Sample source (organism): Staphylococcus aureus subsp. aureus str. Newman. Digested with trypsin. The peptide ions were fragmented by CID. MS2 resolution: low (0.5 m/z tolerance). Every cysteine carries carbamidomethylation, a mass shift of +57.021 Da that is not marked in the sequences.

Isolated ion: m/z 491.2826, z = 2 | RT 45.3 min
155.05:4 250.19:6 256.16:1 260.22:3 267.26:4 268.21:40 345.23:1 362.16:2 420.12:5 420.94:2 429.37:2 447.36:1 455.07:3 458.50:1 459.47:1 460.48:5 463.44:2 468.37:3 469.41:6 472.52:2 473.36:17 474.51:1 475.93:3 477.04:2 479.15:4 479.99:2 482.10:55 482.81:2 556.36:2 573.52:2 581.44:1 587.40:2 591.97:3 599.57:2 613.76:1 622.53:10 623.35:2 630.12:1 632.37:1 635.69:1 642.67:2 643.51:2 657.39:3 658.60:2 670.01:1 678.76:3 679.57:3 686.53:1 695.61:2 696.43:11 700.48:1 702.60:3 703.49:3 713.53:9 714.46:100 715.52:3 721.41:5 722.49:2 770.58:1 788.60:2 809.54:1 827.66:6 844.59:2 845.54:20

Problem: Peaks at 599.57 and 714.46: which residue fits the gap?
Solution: They sit 114.89 apart, and that matches aspartate (D) (residue mass 115.03).

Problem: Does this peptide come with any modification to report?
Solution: Reportable modification: yes; a heavy SILAC label on K1 and a heavy SILAC label on K8.

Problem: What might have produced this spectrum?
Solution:
* K(+8.01)GYELDIK(+8.01) (prob. 98%)

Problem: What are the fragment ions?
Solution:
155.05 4 y_1
250.19 6 y_2-H2O
256.16 1 unassigned
260.22 3 unassigned
267.26 4 unassigned
268.21 40 y_2
345.23 1 unassigned
362.16 2 unassigned
420.12 5 unassigned
420.94 2 unassigned
429.37 2 unassigned
447.36 1 unassigned
455.07 3 unassigned
458.50 1 unassigned
459.47 1 unassigned
460.48 5 unassigned
463.44 2 unassigned
468.37 3 b_4-H2O
469.41 6 b_4-NH3
472.52 2 unassigned
473.36 17 unassigned
474.51 1 unassigned
475.93 3 unassigned
477.04 2 unassigned
479.15 4 unassigned
479.99 2 unassigned
482.10 55 precursor-H2O 2+
482.81 2 unassigned
556.36 2 unassigned
573.52 2 unassigned
581.44 1 unassigned
587.40 2 unassigned
591.97 3 unassigned
599.57 2 b_5
613.76 1 unassigned
622.53 10 unassigned
623.35 2 unassigned
630.12 1 unassigned
632.37 1 unassigned
635.69 1 unassigned
642.67 2 unassigned
643.51 2 unassigned
657.39 3 unassigned
658.60 2 unassigned
670.01 1 unassigned
678.76 3 unassigned
679.57 3 unassigned
686.53 1 unassigned
695.61 2 unassigned
696.43 11 b_6-H2O
700.48 1 unassigned
702.60 3 unassigned
703.49 3 unassigned
713.53 9 unassigned
714.46 100 b_6
715.52 3 b_6 isotope
721.41 5 unassigned
722.49 2 unassigned
770.58 1 unassigned
788.60 2 unassigned
809.54 1 unassigned
827.66 6 unassigned
844.59 2 unassigned
845.54 20 y_7

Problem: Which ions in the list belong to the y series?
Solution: y1, y2 and y7.